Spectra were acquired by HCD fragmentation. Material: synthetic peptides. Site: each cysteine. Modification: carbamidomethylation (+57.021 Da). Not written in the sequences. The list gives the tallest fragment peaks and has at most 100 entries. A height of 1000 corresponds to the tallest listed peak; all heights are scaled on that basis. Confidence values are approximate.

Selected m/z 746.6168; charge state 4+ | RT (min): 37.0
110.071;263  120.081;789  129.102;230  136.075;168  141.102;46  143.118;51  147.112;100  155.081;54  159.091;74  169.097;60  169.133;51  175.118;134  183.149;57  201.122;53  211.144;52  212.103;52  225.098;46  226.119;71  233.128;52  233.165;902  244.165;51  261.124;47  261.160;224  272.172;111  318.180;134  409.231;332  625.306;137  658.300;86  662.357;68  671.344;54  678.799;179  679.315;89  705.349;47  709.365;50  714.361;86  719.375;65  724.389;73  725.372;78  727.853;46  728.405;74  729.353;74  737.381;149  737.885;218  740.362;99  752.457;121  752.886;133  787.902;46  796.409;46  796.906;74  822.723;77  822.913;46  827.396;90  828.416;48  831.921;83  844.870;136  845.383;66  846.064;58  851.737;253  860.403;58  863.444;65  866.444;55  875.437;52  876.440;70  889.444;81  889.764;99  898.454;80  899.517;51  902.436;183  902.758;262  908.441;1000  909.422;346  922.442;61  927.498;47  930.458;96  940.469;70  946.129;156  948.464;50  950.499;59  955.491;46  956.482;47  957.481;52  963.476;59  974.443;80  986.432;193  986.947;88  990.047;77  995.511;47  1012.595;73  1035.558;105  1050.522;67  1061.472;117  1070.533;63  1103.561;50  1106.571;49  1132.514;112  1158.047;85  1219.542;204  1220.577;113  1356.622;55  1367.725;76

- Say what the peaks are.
  175.118 = y1+, 272.172 = y2+, 409.231 = y3+, 625.306 = y5+, 974.443 = y8+, 1061.472 = y9+, 1132.514 = y10+, 1219.542 = y11+, 678.799 = y12++, 844.870 = y15++, 986.432 = y18++, 822.723 = y22+++, 851.737 = y23+++, 889.444 = y24+++, 908.441 = y25+++, 946.129 = y26+++, 261.160 = b2+, 318.180 = b3+, 899.517 = b8+, 1012.595 = b9+, 1356.622 = b25++, 1070.533 = b20-NH3++, 233.165 = a2+, 141.102 = int(PA-CO), 169.097 = int(PA), 183.149 = int(IP-CO), 201.122 = int(IS), 211.144 = int(IP), 225.098 = int(HS), 110.071 = imm. H, 120.081 = imm. F

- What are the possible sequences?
  FLGISPRQIPADANFHSASFSDTDHPR (prob. 99%)

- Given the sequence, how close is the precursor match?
  The mass error is +0.3 ppm, as the calculated m/z is 746.6166.